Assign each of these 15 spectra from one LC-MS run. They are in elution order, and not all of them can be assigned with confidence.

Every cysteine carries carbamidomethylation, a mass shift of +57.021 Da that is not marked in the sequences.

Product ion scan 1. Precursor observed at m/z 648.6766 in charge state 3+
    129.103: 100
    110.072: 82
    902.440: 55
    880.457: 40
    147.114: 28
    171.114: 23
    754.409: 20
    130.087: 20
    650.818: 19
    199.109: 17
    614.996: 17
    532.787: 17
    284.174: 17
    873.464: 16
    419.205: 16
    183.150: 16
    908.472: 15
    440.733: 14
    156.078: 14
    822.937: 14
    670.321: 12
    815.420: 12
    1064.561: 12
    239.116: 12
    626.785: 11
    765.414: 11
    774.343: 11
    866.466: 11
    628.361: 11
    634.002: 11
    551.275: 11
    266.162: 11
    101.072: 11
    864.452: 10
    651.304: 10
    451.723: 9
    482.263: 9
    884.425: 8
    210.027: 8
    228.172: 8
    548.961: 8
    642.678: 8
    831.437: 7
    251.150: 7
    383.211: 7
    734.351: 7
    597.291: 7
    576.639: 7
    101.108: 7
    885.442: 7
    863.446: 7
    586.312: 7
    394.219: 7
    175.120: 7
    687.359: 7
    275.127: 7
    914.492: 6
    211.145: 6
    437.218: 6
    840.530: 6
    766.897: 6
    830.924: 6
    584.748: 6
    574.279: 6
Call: not identified

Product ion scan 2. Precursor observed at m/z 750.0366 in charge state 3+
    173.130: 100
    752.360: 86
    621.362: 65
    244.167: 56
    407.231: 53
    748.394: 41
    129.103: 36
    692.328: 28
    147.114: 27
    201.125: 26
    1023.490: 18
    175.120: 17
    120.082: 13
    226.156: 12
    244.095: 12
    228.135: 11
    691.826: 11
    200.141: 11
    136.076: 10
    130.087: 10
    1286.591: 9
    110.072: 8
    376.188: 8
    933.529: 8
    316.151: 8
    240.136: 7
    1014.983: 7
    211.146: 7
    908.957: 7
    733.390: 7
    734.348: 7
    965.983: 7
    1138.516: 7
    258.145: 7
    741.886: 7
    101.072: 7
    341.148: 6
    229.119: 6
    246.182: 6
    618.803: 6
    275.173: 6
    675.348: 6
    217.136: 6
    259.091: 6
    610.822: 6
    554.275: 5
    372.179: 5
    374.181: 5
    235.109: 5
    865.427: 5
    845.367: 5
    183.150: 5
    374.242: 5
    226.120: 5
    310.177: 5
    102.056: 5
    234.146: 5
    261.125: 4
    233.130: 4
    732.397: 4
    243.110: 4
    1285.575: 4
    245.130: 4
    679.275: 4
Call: SLDNSTENRDLEEKEEIPK with an M+2 precursor
Confidence in the match: 90%
Competing matches: n/a
Formula: C92H152N26O39; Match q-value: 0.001; Stretches of unproven order: S1-L2, S5-I17
Peaks accounted for: y(1) = 147.11 | y(2) = 244.17 | y(15)++ = 908.96 | y(16)++ = 965.98 | y(17)++ = 1023.49 | b(2) = 201.13 | b(3) = 316.15 | y(1)-H2O = 129.10 | y(1)-NH3 = 130.09 | y(2)-H2O = 226.16 | y(12)-NH3++ = 741.89 | y(17)-NH3++ = 1014.98 | a(2) = 173.13 | int LEE = 372.18 | immonium E = 102.06

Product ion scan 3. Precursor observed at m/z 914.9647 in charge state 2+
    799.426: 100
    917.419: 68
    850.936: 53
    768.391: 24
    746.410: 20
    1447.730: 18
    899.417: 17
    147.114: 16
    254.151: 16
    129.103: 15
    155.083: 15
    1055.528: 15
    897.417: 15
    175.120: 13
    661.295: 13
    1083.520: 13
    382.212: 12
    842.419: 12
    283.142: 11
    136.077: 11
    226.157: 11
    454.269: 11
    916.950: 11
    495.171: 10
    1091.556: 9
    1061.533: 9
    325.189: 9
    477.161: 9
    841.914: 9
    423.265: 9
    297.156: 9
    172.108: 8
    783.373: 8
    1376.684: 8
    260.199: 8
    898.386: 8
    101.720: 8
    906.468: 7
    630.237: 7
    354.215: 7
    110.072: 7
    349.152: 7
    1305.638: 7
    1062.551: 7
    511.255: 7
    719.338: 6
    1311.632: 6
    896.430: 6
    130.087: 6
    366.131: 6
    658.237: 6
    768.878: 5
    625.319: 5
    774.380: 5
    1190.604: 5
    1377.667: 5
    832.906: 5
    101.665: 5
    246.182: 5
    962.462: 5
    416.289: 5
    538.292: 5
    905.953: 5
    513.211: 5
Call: none found

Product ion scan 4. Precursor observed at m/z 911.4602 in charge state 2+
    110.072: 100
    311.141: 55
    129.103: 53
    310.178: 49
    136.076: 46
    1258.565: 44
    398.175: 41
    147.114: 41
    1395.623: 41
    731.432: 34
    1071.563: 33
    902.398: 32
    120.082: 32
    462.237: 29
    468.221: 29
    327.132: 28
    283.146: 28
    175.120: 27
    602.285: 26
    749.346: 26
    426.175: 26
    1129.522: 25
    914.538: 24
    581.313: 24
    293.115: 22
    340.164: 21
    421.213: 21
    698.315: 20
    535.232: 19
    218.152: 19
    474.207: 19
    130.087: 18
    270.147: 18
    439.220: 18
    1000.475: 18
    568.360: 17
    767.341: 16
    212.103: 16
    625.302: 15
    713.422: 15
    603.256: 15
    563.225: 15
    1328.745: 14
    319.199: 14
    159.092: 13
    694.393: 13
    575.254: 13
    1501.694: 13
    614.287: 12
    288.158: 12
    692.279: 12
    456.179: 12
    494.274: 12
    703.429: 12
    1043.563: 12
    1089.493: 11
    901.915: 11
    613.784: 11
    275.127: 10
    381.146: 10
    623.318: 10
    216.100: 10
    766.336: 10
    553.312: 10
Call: RQALVYPNEPMSDTAK with an M+2 precursor
Confidence in the match: 85%
Competing matches: n/a
Formula: C78H126N22O26S; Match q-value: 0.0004; Stretches of unproven order: R1-V5, P7-E9, P10-D13
Peaks accounted for: y(1) = 147.11 | y(2) = 218.15 | y(3) = 319.20 | y(7) = 749.35 | y(10) = 1089.49 | b(5) = 568.36 | b(6) = 731.43 | b(9) = 1071.56 | y(1)-H2O = 129.10 | y(1)-NH3 = 130.09 | a(6) = 703.43 | a(9) = 1043.56 | immonium Y = 136.08

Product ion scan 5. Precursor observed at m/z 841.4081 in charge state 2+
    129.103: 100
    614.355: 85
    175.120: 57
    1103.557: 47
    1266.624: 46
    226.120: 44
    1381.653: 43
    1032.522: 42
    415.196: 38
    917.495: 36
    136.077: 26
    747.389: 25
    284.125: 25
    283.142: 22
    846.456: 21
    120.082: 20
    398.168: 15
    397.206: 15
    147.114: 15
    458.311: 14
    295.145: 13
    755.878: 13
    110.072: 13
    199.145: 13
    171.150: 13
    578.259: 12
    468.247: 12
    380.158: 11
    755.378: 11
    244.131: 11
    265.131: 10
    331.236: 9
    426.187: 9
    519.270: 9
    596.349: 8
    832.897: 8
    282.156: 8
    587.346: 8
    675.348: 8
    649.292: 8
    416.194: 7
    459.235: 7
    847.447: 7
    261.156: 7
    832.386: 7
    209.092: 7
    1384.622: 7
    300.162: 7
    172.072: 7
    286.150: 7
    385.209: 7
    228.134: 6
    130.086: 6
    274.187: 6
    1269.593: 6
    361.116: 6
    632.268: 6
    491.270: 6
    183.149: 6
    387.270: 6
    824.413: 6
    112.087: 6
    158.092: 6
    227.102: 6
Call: GNKDYADAVCEAIVR with an M+1 precursor
Confidence in the match: 99%
Competing matches: n/a
Formula: C70H113N21O25S; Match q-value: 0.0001; Stretches of unproven order: G1-N2
Peaks accounted for: y(1) = 175.12 | y(2) = 274.19 | y(3) = 387.27 | y(4) = 458.31 | y(5) = 587.35 | y(6) = 747.39 | y(7) = 846.46 | y(8) = 917.50 | y(9) = 1032.52 | y(10) = 1103.56 | y(11) = 1266.62 | y(12) = 1381.65 | y(13)++ = 755.38 | b(2) = 172.07 | b(3) = 300.16 | b(4) = 415.20 | b(5) = 578.26 | b(6) = 649.29 | y(1)-NH3 = 158.09 | b(3)-H2O = 282.16 | b(3)-NH3 = 283.14 | b(4)-NH3 = 398.17 | b(6)-NH3 = 632.27 | p-NH3++ = 832.39 | int KD = 244.13 | immonium R-NH3 = 112.09 | immonium Y = 136.08 | y(13)++ 13C = 755.88

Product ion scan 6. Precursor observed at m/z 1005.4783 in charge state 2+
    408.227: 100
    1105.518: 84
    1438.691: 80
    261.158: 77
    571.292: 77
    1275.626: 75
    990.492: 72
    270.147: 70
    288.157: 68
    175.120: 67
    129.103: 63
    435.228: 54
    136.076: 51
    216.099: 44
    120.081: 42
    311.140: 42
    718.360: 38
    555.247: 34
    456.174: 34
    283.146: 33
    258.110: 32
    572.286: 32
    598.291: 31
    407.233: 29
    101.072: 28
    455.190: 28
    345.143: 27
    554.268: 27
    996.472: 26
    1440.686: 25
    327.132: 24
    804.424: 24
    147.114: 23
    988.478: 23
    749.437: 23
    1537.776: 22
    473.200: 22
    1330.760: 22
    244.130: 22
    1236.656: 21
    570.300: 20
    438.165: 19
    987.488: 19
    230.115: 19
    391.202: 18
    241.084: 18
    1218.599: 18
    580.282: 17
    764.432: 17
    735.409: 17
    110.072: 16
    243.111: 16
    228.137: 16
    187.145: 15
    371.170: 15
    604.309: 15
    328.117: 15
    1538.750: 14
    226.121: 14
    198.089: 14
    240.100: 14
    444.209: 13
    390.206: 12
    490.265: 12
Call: QESQVYGLN[Deamidated]GESINSIDR
Confidence in the match: 99%
Competing matches: n/a
Formula: C83H132N24O34; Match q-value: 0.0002; Stretches of unproven order: Q1-E2, G10-E11, S12-I13, S15-D17
Peaks accounted for: y(1) = 175.12 | y(4) = 490.27 | y(5) = 604.31 | y(7) = 804.42 | y(9) = 990.49 | y(10) = 1105.52 | y(11) = 1218.60 | y(12) = 1275.63 | y(13) = 1438.69 | b(2) = 258.11 | b(3) = 345.14 | b(4) = 473.20 | b(2)-H2O = 240.10 | b(2)-NH3 = 241.08 | b(3)-H2O = 327.13 | b(3)-NH3 = 328.12 | b(4)-H2O = 455.19 | b(4)-NH3 = 456.17 | b(5)-NH3 = 555.25 | a(1) = 101.07 | a(2) = 230.12 | p-H2O++ = 996.47 | int SQ-H2O = 198.09 | int SQ = 216.10 | int QV = 228.14 | int QVY = 391.20 | int ESQV = 444.21 | immonium Y = 136.08

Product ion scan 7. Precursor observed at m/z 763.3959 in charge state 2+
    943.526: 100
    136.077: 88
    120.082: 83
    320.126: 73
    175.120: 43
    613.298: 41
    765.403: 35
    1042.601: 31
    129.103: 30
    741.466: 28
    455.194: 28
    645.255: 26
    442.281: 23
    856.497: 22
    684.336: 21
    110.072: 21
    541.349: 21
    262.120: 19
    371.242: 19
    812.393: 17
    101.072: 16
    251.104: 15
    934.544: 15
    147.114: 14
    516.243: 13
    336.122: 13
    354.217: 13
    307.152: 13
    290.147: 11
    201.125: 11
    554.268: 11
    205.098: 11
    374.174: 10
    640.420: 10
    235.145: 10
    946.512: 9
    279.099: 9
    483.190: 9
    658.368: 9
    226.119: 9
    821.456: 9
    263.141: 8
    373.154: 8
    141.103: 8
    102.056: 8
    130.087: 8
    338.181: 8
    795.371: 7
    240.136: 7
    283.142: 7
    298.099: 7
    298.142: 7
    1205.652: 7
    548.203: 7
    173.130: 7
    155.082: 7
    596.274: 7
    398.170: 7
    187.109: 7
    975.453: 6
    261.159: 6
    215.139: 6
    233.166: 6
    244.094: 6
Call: FGDYVSDTVVAPVR with an M+1 precursor
Confidence in the match: 99%
Competing matches: n/a
Formula: C69H105N17O22; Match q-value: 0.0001; Stretches of unproven order: F1-G2, P12-V13
Peaks accounted for: y(1) = 175.12 | y(3) = 371.24 | y(4) = 442.28 | y(5) = 541.35 | y(6) = 640.42 | y(7) = 741.47 | y(8) = 856.50 | y(9) = 943.53 | y(10) = 1042.60 | y(11) = 1205.65 | b(2) = 205.10 | b(3) = 320.13 | b(4) = 483.19 | y(3)-NH3 = 354.22 | a(4) = 455.19 | int TV-CO = 173.13 | int VS = 187.11 | int TV = 201.13 | int YV-CO = 235.15 | int DY-CO = 251.10 | int YV = 263.14 | int DY = 279.10 | int GDY = 336.12 | immonium F = 120.08 | immonium Y = 136.08

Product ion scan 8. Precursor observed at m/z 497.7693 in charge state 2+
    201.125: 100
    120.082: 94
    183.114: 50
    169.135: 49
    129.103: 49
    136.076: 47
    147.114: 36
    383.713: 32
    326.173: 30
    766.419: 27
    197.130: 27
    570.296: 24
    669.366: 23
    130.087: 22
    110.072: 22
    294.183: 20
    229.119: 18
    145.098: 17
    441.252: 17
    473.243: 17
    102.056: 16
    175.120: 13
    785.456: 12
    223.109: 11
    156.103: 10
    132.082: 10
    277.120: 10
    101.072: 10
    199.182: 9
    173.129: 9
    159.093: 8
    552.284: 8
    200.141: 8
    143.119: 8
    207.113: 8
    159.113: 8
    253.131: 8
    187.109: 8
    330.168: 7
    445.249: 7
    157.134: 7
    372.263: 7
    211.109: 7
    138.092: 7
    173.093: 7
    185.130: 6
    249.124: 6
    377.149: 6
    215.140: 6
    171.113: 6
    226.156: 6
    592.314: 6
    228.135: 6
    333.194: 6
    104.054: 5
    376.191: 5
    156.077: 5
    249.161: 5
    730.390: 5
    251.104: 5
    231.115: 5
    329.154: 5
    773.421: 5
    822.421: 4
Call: EVPVEFFK
Confidence in the match: 99%
Competing matches: n/a
Formula: C49H71N9O13; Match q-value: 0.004; Stretches of unproven order: E1-V2
Peaks accounted for: y(1) = 147.11 | y(2) = 294.18 | y(3) = 441.25 | y(4) = 570.30 | y(5) = 669.37 | y(6) = 766.42 | y(6)++ = 383.71 | b(2) = 229.12 | b(3) = 326.17 | y(1)-H2O = 129.10 | y(1)-NH3 = 130.09 | y(4)-H2O = 552.28 | b(2)-H2O = 211.11 | a(1) = 102.06 | a(2) = 201.13 | int VP-CO = 169.14 | int VP = 197.13 | int EF-CO = 249.12 | int EF = 277.12 | int VEF = 376.19 | int PVEF = 473.24 | immonium F = 120.08

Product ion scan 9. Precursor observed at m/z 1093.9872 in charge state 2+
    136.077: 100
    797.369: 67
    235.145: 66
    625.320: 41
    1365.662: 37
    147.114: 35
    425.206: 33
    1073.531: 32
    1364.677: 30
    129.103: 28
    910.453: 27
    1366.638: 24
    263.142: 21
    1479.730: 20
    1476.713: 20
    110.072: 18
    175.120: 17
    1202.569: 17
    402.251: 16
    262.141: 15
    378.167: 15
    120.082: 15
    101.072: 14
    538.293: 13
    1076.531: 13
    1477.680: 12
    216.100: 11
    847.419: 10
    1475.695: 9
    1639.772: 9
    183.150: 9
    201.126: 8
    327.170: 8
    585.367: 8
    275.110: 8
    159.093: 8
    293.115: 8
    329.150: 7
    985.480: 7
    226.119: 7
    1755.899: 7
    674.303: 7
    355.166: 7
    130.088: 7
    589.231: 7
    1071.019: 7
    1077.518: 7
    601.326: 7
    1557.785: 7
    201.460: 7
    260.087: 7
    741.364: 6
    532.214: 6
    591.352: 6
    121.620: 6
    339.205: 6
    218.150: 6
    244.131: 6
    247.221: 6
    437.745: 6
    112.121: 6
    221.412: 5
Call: YVDNGGSQYEYIGDSIYDK with an M+1 precursor
Confidence in the match: 90%
Competing matches: YVDN[Deamidated]GGSQYEYIGDSIYDK, 10%
The extra dalton could be deamidation or an isotope peak.
Formula: C97H136N22O36; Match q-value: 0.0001; Stretches of unproven order: Y1-V2, N4-Y9, G13-D14
Peaks accounted for, taking the likeliest candidate: y(1) = 147.11 | y(2) = 262.14 | y(3) = 425.21 | y(4) = 538.29 | y(5) = 625.32 | y(7) = 797.37 | y(8) = 910.45 | y(9) = 1073.53 | y(10) = 1202.57 | b(2) = 263.14 | b(3) = 378.17 | y(1)-H2O = 129.10 | y(1)-NH3 = 130.09 | y(2)-H2O = 244.13 | y(11)-H2O++ = 674.30 | y(12)-H2O = 1475.70 | b(5)-NH3 = 532.21 | b(6)-NH3 = 589.23 | a(2) = 235.15 | int SI = 201.13 | int SQ = 216.10 | int GDS = 260.09 | int YE = 293.12 | int VDN = 329.15 | immonium Q = 101.07 | immonium Y = 136.08

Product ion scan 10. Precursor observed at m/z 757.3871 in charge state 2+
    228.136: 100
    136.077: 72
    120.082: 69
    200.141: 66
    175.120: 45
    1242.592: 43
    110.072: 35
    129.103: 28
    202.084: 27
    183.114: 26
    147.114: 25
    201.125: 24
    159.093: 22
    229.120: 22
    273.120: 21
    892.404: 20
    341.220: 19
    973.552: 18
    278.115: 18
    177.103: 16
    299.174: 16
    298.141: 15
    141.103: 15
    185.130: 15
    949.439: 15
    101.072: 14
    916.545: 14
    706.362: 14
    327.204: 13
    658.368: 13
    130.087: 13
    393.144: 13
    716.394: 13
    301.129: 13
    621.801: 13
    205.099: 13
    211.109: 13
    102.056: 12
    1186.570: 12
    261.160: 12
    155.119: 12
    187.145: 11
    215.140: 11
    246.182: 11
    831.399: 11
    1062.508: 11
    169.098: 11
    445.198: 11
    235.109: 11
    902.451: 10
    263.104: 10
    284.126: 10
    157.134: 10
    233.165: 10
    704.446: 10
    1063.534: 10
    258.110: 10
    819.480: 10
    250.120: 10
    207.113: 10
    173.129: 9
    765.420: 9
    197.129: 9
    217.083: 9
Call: NLVEEYYQEVVK with an M+1 precursor
Confidence in the match: 70%
Competing matches: n/a
Peaks accounted for: y(1) = 147.11 | y(2) = 246.18 | y(6) = 765.42 | y(9) = 1186.57 | b(2) = 228.14 | b(3) = 327.20 | y(1)-H2O = 129.10 | y(1)-NH3 = 130.09 | b(2)-NH3 = 211.11 | a(2) = 200.14 | immonium Q = 101.07 | immonium E = 102.06 | immonium Y = 136.08

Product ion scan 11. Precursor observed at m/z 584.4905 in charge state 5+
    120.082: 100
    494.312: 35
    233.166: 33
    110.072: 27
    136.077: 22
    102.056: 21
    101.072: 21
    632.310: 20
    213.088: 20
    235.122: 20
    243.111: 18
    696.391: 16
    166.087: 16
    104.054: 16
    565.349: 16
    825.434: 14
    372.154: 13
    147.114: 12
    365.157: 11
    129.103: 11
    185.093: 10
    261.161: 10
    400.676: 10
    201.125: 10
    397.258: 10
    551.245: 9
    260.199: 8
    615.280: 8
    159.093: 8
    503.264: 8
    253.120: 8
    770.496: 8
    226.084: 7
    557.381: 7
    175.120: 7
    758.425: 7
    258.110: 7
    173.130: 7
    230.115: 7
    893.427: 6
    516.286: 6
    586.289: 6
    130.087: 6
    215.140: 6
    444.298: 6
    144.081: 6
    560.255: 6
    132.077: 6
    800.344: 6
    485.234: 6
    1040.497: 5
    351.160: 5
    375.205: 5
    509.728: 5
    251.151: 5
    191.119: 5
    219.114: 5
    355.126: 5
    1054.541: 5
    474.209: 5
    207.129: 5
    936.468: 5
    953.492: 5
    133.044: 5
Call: FINQELTPDMFTHAFATQEMAPHLK with an M+1 precursor
Confidence in the match: 99%
Competing matches: n/a
Formula: C132H197N33O38S2; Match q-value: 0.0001; Stretches of unproven order: F1-I2, L6-A16
Peaks accounted for: y(1) = 147.11 | y(2) = 260.20 | y(3) = 397.26 | y(4) = 494.31 | y(5) = 565.35 | y(6) = 696.39 | y(7) = 825.43 | y(8) = 953.49 | y(9) = 1054.54 | b(2) = 261.16 | b(3) = 375.21 | b(4) = 503.26 | b(5) = 632.31 | y(1)-H2O = 129.10 | y(1)-NH3 = 130.09 | y(8)-NH3 = 936.47 | b(5)-NH3 = 615.28 | a(2) = 233.17 | int PD-CO = 185.09 | int AF-CO = 191.12 | int PD = 213.09 | int LT = 215.14 | int AF = 219.11 | int TQ = 230.12 | int PH = 235.12 | int NQ = 243.11 | int HL = 251.15 | int QE = 258.11 | int NQE = 372.15 | int INQE = 485.23 | immonium Q = 101.07 | immonium E = 102.06 | immonium M = 104.05 | immonium H = 110.07 | immonium F = 120.08

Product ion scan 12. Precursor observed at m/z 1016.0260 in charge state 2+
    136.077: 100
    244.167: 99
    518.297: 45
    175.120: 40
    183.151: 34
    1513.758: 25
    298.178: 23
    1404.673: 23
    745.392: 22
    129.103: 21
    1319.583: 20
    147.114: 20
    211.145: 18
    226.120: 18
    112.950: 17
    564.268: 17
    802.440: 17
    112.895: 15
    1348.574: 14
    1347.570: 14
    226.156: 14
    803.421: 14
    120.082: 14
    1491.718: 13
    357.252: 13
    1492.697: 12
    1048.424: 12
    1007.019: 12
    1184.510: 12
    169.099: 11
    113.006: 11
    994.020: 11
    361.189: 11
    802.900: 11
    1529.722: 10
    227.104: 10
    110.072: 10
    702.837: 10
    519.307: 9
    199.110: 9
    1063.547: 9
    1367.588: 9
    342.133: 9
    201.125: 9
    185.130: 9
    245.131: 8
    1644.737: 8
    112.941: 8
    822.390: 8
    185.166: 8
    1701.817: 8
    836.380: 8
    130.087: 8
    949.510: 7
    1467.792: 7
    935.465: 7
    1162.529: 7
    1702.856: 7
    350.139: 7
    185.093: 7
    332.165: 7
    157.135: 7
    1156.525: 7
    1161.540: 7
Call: no confident match

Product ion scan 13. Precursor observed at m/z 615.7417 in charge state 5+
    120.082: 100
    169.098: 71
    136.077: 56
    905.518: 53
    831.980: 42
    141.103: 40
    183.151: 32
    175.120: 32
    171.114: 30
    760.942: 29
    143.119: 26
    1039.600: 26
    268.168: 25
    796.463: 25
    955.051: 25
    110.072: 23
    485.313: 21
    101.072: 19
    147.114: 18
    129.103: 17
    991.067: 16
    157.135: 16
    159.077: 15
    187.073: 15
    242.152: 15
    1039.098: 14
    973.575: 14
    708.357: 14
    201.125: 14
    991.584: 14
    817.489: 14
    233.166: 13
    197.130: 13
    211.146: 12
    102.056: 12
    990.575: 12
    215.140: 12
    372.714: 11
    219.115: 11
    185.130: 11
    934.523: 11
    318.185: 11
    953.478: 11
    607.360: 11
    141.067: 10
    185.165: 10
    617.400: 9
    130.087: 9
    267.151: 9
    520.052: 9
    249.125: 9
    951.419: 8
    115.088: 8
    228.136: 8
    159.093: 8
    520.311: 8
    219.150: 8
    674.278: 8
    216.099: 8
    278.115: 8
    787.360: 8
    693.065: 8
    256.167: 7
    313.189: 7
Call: GEQGSSQLPLPAVFAAPVRPDLVHSVFVR with an M+1 precursor
Confidence in the match: 90%
Competing matches: n/a
Formula: C140H221N39O39; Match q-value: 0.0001; Stretches of unproven order: G1-E2, Q3-Q7, P9-L10, P17-V23, S25-V28
Peaks accounted for: y(1) = 175.12 | y(5) = 607.36 | y(6)++ = 372.71 | y(13)++ = 760.94 | y(14)++ = 796.46 | y(15)++ = 831.98 | y(16)++ = 905.52 | y(17)++ = 955.05 | y(18)++ = 990.58 | y(19)++ = 1039.10 | y(19)+++ = 693.07 | b(2) = 187.07 | b(7) = 674.28 | b(8) = 787.36 | a(2) = 159.08 | int PAV = 268.17 | int AVF = 318.19 | immonium Q = 101.07 | immonium E = 102.06 | immonium H = 110.07 | immonium F = 120.08 | y(19)++ 13C = 1039.60

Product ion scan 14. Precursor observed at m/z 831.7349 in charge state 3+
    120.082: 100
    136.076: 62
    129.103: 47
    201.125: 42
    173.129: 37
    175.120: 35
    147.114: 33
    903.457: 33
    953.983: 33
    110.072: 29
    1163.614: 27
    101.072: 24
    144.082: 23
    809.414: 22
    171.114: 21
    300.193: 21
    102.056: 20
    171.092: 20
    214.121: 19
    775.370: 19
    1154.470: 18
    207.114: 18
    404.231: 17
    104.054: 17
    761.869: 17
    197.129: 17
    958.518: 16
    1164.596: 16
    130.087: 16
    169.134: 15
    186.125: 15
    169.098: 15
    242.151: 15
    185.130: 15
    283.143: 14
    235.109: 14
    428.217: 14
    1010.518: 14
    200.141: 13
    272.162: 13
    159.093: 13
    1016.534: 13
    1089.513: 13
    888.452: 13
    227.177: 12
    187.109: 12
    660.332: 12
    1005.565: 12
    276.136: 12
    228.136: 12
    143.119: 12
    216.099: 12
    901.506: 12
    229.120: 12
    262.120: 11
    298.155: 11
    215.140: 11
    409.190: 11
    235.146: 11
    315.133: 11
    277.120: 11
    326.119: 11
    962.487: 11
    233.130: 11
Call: VYSAIFGVNLDEMENPDLSSYK with an M+2 precursor
Confidence in the match: 35%
Competing matches: n/a
Peaks accounted for: y(1) = 147.11 | y(7) = 809.41 | y(1)-H2O = 129.10 | y(1)-NH3 = 130.09 | a(2) = 235.15 | int SAI = 272.16 | immonium E = 102.06 | immonium M = 104.05 | immonium F = 120.08 | immonium Y = 136.08

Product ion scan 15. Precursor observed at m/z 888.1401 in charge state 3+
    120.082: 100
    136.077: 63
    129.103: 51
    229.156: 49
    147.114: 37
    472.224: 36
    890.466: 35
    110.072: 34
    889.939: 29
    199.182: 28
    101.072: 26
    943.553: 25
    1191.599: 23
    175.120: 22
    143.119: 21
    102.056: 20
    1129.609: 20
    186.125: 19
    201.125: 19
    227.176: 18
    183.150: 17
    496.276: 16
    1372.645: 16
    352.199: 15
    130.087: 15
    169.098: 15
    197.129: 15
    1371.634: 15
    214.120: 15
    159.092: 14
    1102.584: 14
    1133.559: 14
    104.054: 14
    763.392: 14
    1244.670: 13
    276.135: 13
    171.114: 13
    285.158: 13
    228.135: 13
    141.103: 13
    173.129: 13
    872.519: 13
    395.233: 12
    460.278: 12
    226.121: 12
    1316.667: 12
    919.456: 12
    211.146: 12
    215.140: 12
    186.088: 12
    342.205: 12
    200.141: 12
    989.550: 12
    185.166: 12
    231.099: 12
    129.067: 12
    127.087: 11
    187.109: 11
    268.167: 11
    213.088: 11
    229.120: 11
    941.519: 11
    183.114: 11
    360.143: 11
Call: TIHPLAGQGLNMGQSDVAALVEALEK
Confidence in the match: 80%
Competing matches: n/a
Peaks accounted for: y(1) = 147.11 | y(4) = 460.28 | y(8) = 872.52 | y(9) = 943.55 | y(12) = 1244.67 | b(2) = 215.14 | b(3) = 352.20 | b(11) = 1102.58 | y(1)-H2O = 129.10 | y(1)-NH3 = 130.09 | b(2)-H2O = 197.13 | immonium Q = 101.07 | immonium E = 102.06 | immonium M = 104.05 | immonium H = 110.07

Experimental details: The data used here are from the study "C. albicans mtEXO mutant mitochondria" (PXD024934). Derived from Candida albicans. Experimental condition: material: isolated mitochondria; extract: FASP trypsin digest. Protease: trypsin. These are HCD spectra acquired on LTQ Orbitrap Elite.